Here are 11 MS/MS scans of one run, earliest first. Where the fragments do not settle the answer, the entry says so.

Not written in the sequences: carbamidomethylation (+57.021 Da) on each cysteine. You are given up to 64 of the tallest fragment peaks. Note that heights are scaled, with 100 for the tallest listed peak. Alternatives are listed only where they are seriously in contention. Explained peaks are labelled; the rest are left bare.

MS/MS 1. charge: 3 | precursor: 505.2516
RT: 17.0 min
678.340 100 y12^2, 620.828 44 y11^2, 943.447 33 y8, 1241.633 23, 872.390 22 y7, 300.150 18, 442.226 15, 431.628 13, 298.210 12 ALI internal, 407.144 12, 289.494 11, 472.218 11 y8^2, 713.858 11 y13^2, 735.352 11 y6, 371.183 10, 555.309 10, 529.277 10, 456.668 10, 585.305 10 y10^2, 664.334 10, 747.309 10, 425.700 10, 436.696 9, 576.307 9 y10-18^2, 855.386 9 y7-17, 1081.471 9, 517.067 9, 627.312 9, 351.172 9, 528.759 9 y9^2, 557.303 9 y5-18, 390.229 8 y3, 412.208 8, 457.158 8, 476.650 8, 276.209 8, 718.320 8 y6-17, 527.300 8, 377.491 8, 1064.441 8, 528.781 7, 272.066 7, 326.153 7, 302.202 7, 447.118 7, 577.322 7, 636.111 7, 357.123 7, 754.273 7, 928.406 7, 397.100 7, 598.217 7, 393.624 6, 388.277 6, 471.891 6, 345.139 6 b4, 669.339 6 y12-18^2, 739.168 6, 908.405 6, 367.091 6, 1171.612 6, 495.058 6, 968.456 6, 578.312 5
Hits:
#1 SADALIAHCGQDKK [0.99]
Intensity explained: 44%; Species: Caulobacter vibrioides; Measured neutral mass: 1512.733 Da; Peptide ends: one end was not made by the enzyme

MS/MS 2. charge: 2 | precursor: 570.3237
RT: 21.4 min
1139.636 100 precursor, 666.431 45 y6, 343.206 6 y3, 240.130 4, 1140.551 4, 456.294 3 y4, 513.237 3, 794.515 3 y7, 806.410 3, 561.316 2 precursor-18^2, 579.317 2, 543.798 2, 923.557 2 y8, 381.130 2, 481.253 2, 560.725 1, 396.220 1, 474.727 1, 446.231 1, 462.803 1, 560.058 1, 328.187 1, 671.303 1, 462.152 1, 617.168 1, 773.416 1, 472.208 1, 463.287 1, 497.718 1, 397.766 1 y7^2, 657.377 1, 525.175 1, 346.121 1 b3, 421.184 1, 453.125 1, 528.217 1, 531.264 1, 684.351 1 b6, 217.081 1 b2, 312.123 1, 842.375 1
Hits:
#1 SEEKPLLPAR [0.98]
Intensity explained: 78%; Species: Caulobacter vibrioides; Measured neutral mass: 1138.633 Da; Peptide ends: one end was not made by the enzyme

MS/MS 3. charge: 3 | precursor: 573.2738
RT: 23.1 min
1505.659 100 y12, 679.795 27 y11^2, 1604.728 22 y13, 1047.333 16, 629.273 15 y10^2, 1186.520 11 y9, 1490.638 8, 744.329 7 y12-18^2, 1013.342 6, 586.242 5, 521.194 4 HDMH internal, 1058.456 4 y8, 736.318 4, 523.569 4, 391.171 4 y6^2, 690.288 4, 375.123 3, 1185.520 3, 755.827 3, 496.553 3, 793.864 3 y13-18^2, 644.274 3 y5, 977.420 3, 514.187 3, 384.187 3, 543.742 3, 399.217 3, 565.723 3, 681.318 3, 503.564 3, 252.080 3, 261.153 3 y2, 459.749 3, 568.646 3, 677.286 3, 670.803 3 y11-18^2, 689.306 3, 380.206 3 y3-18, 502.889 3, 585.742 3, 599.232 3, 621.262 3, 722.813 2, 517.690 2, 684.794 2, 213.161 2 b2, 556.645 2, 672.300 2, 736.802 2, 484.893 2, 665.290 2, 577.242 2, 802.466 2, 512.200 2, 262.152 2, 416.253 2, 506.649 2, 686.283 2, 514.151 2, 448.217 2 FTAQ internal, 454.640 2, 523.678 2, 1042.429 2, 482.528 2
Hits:
#1 LVFTAQNYHDMHNK [0.99]
Intensity explained: 59%; Species: Caulobacter vibrioides; Measured neutral mass: 1716.800 Da; Peptide ends: one end was not made by the enzyme

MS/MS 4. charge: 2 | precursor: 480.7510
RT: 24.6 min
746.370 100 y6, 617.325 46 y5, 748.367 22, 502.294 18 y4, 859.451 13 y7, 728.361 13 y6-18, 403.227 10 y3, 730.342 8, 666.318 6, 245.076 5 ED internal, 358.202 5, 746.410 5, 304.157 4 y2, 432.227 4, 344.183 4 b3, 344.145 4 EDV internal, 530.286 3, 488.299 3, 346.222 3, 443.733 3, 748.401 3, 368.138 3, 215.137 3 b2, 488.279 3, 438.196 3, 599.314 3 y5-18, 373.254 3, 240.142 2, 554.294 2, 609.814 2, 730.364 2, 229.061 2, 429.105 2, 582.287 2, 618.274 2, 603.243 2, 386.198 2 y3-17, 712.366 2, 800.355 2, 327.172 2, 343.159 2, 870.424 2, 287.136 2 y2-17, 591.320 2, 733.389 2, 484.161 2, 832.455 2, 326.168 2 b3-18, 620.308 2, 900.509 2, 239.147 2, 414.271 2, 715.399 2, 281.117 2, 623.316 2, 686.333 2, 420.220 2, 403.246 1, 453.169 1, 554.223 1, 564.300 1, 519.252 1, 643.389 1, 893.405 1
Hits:
#1 TLEDVVRE [0.99]
Intensity explained: 61%; Species: Caulobacter vibrioides; Measured neutral mass: 959.487 Da; Peptide ends: one end was not made by the enzyme

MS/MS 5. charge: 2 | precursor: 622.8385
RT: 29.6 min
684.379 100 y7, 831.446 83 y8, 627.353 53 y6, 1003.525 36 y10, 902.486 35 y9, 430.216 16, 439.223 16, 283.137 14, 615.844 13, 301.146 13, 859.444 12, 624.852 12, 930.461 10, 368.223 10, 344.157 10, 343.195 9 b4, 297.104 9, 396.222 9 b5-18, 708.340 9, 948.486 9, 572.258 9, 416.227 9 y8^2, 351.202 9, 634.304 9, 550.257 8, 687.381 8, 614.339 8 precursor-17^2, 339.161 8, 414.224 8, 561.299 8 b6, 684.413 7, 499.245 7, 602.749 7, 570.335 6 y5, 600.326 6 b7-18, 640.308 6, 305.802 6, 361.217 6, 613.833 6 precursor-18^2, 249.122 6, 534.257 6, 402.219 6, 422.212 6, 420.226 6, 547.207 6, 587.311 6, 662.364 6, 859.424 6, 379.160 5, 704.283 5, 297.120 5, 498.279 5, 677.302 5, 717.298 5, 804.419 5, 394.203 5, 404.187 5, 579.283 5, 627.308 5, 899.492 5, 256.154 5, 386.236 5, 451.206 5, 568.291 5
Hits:
#1 GAITAFGGPVQAR [0.99]
Intensity explained: 49%; Species: Caulobacter vibrioides; Measured neutral mass: 1243.662 Da; Peptide ends: one end was not made by the enzyme

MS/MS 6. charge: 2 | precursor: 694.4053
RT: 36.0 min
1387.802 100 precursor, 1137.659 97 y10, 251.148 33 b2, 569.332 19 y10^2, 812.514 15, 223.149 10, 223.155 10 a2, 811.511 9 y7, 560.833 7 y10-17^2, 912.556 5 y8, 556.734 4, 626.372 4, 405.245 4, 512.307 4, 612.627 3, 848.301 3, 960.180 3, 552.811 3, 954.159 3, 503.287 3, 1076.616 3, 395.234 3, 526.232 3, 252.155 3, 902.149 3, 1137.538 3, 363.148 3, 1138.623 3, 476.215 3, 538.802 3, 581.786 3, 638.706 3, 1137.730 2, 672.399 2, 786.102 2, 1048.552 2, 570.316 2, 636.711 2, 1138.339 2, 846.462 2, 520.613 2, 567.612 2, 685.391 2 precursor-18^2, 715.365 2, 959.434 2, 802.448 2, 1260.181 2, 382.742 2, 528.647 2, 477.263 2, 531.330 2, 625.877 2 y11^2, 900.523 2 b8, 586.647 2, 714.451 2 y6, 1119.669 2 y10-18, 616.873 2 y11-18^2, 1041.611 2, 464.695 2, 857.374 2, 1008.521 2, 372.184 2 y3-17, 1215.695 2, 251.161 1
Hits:
#1 HLPQTPLLVVDR [0.99]
Intensity explained: 67%; Species: Caulobacter vibrioides; Measured neutral mass: 1386.796 Da; Peptide ends: one end was not made by the enzyme

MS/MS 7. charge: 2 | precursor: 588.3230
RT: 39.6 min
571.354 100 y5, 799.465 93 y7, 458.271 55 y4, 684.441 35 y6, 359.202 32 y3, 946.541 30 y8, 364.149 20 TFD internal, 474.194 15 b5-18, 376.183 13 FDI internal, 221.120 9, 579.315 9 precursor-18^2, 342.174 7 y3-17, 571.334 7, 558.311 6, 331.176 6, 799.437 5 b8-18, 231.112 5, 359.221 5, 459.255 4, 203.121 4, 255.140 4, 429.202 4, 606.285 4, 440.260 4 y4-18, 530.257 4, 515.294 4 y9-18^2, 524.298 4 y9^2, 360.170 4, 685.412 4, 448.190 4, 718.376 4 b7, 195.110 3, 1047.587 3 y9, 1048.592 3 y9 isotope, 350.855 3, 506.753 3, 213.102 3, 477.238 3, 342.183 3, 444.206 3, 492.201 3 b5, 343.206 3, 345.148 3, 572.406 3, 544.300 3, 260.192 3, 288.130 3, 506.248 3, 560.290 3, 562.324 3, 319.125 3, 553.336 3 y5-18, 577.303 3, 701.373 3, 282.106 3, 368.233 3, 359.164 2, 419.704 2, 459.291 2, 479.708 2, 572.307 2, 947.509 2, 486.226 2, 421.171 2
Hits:
#1 GATFDIIVSPR [0.99]
Intensity explained: 74%; Species: Caulobacter vibrioides; Measured neutral mass: 1174.631 Da; Peptide ends: one end was not made by the enzyme

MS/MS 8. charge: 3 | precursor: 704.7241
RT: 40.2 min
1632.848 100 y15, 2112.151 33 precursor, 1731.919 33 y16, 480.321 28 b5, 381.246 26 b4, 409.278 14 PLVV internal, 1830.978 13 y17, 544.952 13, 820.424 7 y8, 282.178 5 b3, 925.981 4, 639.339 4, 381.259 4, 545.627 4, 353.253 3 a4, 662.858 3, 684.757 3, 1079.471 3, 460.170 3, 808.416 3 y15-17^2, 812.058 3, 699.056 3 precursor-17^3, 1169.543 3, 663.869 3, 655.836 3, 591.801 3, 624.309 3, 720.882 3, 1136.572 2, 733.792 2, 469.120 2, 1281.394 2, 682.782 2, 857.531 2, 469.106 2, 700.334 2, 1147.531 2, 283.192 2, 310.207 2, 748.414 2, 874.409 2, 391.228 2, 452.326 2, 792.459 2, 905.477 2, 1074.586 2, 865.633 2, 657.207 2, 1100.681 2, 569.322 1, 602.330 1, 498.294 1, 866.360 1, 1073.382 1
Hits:
#1 APLVVPPDYALRPPAPGEPR [0.40]
Measured neutral mass: 2111.150 Da

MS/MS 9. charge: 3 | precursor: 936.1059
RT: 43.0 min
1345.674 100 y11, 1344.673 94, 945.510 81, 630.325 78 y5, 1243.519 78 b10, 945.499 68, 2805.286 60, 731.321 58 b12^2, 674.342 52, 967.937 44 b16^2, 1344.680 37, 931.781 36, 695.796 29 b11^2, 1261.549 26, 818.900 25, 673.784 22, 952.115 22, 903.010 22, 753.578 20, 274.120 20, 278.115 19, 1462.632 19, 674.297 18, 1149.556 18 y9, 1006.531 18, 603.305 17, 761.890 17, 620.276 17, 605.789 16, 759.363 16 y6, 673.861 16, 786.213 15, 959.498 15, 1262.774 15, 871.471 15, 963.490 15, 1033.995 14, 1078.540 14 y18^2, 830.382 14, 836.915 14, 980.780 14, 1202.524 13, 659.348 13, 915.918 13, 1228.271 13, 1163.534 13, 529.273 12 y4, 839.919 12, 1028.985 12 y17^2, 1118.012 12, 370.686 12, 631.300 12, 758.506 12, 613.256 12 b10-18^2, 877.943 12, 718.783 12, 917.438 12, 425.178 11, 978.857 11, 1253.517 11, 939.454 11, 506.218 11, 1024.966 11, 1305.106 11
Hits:
#1 RYDDTVDTYNFAPVNYIQ[+0.9840]TPQER [0.75]
#2 RYDDTVDTYNFAPVN[+0.9840]YIQTPQER [0.10]
Species: Caulobacter vibrioides; Measured neutral mass: 2805.296 Da

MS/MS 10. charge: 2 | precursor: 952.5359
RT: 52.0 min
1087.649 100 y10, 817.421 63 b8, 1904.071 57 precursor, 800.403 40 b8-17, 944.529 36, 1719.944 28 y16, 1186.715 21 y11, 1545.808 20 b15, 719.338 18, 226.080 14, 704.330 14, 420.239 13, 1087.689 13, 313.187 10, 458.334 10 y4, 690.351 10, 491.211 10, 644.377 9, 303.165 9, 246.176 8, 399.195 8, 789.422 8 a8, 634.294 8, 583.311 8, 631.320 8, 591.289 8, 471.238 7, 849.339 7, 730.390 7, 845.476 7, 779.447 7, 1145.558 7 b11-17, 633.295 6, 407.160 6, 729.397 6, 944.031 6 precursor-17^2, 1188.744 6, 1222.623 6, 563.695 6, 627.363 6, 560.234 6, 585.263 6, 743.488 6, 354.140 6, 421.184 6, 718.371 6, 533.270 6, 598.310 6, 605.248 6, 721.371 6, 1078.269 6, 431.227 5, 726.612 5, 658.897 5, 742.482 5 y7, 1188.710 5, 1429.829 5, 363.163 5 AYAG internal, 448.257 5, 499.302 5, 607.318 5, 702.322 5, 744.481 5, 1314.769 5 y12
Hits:
#1 IAYAGNQVPTFGNLVLVK [0.90]
Intensity explained: 49%; Species: Caulobacter vibrioides; Measured neutral mass: 1903.057 Da; Peptide ends: one end was not made by the enzyme

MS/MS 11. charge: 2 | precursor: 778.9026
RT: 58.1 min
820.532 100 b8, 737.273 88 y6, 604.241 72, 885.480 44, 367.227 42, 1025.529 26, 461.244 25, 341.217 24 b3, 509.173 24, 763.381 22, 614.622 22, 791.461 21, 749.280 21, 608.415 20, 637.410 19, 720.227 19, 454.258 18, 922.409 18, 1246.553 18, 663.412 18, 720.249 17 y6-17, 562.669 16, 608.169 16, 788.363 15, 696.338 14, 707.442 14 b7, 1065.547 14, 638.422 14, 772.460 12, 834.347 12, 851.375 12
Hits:
#1 LNIPVVAILDTNCD [0.80]
Measured neutral mass: 1555.791 Da

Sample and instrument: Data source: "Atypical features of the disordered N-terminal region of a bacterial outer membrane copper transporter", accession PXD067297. The sample was prepared from Caulobacter vibrioides NA1000. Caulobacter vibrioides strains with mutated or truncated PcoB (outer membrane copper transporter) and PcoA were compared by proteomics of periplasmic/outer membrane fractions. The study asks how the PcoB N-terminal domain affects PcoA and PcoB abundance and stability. Sample conditions: strain: NA1000; medium: PYE. Digestion was done with trypsin. Analysis was carried out on timsTOF Pro.